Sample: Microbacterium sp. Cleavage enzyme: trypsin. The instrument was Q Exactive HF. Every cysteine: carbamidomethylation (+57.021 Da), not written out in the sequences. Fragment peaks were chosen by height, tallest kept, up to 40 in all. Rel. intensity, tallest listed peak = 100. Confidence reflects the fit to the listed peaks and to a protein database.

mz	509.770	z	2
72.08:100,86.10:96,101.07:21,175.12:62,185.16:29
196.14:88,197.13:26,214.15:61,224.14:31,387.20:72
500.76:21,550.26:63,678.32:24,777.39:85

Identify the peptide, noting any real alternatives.
- QIVQYPDR (very high)

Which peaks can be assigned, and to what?
72.08 imm. V
86.10 imm. L/I
101.07 a1
175.12 y1
214.15 a2
224.14 b2-18
387.20 y3
500.76 precursor-18^2+
550.26 y4
678.32 y5
777.39 y6

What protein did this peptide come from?
Prephenate dehydratase (pheA, A0ACD4B4W1, Microbacterium maritypicum), residues 283 to 290.